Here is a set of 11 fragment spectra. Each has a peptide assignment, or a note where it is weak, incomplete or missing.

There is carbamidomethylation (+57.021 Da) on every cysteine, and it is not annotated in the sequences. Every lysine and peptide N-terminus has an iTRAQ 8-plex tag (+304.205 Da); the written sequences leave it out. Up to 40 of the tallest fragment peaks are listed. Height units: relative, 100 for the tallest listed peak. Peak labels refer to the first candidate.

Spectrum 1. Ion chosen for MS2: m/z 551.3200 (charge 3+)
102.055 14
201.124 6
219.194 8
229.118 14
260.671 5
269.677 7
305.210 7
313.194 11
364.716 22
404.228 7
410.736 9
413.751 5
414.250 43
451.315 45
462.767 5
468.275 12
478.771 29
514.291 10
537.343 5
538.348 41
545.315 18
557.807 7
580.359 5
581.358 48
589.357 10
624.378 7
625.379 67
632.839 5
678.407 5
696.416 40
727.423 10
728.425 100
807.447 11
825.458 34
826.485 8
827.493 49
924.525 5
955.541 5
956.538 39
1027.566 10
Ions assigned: y1+ +K at 451.32; y2+ +S at 538.35; y2++ at 269.68; y6+ at 924.53; y6++ at 462.77; b2+ +IY at 581.36; b3+ +F at 728.43; y2-H2O++ at 260.67; y5-NH3++ at 410.74; prec-H2O+++ at 545.32; cleaved tag at 305.21
Peptide call: IYFSDAISK
ID confidence: 45%
Precursor neutral mass: 1650.938 Da

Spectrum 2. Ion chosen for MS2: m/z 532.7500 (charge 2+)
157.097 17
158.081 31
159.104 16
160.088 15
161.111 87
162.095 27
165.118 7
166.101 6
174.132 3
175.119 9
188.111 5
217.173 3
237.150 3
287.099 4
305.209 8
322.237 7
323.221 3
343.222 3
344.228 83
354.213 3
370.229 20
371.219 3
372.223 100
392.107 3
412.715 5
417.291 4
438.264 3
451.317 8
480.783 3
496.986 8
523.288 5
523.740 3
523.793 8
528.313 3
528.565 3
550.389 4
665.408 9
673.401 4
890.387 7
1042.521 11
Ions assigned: nothing assigned
Peptide call: unidentified
Precursor neutral mass: 1063.485 Da

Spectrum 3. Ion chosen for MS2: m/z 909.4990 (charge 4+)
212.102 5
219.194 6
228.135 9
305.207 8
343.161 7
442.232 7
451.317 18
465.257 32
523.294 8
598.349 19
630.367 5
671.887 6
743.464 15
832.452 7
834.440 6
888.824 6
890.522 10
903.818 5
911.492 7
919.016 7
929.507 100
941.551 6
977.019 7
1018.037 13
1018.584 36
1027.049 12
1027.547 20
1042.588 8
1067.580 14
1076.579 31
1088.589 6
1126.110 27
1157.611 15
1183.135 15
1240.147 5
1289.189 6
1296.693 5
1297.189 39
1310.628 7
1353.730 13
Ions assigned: y7+ at 832.45; y8+ +P at 929.51; y8++ at 465.26; y9+ +I at 1042.59; y10+ +D at 1157.61; b14++ at 919.02; b16++ +DT at 1027.05; b17++ +V at 1076.58; b18++ +V at 1126.11; b19++ +N at 1183.14; b21++ +LD at 1297.19; b22++ +I at 1353.73; y8-H2O+ at 911.49; b3-NH3+ at 630.37; b16-H2O++ at 1018.04; b17-H2O++ at 1067.58; internal NL at 228.14; internal NLD at 343.16; internal QALE at 442.23; b16++ iso1 at 1027.55
Peptide call: TLQQAQALEEVAHIDTVVNLDIPTNTIVER
ID confidence: 90%
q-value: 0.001 | Source protein: Adenylate kinase active site lid domain-containing protein (PTTT1_LOCUS25427, A0A8J9TN58) | Precursor neutral mass: 3633.967 Da

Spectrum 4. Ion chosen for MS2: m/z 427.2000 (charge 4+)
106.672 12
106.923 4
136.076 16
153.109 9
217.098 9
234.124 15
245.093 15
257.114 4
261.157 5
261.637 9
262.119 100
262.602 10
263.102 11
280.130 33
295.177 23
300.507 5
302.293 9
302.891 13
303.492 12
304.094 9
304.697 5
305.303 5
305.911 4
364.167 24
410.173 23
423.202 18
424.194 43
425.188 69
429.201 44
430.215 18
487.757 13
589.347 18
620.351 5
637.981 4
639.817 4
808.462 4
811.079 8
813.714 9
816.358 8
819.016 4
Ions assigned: nothing assigned
Peptide call: not identified
Precursor neutral mass: 1704.771 Da

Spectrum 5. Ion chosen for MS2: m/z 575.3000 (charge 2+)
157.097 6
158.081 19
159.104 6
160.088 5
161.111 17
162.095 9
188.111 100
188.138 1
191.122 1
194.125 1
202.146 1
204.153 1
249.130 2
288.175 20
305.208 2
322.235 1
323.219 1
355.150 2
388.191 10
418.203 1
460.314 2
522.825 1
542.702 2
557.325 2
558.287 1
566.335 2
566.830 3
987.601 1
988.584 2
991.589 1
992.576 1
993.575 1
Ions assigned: nothing assigned
Peptide call: no peptide assigned
Precursor neutral mass: 1148.585 Da

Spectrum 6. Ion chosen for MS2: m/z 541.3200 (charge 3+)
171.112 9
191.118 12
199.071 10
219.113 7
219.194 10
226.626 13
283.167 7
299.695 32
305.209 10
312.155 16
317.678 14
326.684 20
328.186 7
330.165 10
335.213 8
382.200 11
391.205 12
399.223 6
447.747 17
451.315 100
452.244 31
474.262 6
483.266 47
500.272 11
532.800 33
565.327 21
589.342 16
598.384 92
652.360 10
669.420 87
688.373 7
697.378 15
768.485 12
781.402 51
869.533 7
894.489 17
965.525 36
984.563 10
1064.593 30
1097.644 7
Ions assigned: y1+ +K at 451.32; y5+ at 869.53; b1+ +M(+15.99) at 452.24; b2+ +L at 565.33; b3+ +S at 652.36; cleaved tag at 305.21
Peptide call: M(+15.99)LSTIAFSK
ID confidence: 55%
Alternative assignments: M(+15.99)LSTIASFK (prob. 10%)
The order of two neighbouring residues is in doubt.
Precursor neutral mass: 1620.938 Da

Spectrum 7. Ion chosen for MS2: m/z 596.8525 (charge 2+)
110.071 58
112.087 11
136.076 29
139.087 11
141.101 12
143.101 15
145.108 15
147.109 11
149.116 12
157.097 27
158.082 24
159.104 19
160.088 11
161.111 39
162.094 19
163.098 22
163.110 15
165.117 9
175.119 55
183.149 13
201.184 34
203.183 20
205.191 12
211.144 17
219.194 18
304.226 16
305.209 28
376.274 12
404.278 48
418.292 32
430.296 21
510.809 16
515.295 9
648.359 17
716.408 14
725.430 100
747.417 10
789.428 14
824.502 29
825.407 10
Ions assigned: y1+ +R at 175.12; y6+ at 789.43; b1+ +V at 404.28; Imm-R-NH3 at 112.09
Peptide call: VWIDLSR
ID confidence: 20%
Alternative assignments: VPIIM(+15.99)GSR (prob. 5%)
Another sequence also explains some of the peaks.
Precursor neutral mass: 1191.690 Da

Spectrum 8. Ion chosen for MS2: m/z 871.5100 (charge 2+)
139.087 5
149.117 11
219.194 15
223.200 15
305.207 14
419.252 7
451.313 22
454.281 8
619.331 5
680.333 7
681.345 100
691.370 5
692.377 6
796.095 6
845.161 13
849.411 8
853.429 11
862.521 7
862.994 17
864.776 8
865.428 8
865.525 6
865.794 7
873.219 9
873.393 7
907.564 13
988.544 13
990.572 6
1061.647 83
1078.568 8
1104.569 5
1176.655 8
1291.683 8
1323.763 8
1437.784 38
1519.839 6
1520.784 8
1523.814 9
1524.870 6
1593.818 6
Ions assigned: nothing assigned
Peptide call: unassigned
Precursor neutral mass: 1741.005 Da

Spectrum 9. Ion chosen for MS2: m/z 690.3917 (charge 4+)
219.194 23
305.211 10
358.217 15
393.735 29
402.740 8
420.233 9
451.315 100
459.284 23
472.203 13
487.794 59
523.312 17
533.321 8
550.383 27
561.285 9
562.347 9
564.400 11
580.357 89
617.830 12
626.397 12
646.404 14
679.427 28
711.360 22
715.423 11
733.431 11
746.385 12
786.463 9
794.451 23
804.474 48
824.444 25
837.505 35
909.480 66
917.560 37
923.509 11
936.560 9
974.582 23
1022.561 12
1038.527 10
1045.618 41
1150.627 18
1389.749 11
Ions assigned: y1+ +K at 451.32; y2+ +V at 550.38; y3+ +E at 679.43; y5+ +GT at 837.51; y6+ +V at 936.56; b3+ +NYE at 711.36; b4+ +I at 824.44; b5+ +V at 923.51; b6+ +D at 1038.53; cleaved tag at 305.21
Peptide call: NYEIVDTIEAGISLVGTEVK
ID confidence: 90%
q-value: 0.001 | Source protein: SsrA-binding protein (PTTT1_LOCUS35869, A0A8J9SRP0) | Precursor neutral mass: 2757.538 Da

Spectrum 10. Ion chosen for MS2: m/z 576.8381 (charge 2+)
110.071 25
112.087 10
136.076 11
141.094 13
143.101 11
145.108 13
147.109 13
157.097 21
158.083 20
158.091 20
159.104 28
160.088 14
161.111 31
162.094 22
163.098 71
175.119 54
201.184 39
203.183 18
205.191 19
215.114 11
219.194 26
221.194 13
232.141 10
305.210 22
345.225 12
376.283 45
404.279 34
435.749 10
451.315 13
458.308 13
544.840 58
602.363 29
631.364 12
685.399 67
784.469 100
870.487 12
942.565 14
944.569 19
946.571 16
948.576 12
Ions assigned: y1+ +R at 175.12; y2+ +G at 232.14; y3+ +L at 345.23; y4+ +L at 458.31; y6+ +GS at 602.36; b1+ +V at 404.28; y1-NH3+ at 158.09; y2-NH3+ at 215.11; y7-CH4SO+ at 685.40; a1+ at 376.28; prec-CH4SO++ at 544.84; Imm-R-NH3 at 112.09
Peptide call: VM(+15.99)GSLLGR
ID confidence: 95%
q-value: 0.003 | Source protein: phosphoenolpyruvate carboxylase (ptpepc2, F1SXA2) | Precursor neutral mass: 1151.662 Da

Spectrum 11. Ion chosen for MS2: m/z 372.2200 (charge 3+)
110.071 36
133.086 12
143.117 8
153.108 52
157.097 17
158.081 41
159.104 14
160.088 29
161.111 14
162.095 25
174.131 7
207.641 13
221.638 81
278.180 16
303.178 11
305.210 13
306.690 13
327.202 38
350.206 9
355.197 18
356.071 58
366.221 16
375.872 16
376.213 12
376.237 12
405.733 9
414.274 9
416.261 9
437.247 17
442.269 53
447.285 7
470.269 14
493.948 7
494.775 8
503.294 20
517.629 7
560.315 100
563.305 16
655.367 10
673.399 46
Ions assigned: nothing assigned
Peptide call: not identified
Precursor neutral mass: 1113.638 Da

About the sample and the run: The biological material was derived from Phaeodactylum tricornutum. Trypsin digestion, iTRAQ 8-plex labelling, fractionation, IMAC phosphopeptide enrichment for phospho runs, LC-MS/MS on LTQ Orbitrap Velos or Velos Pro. The protease used was trypsin. MS used: LTQ Orbitrap Velos.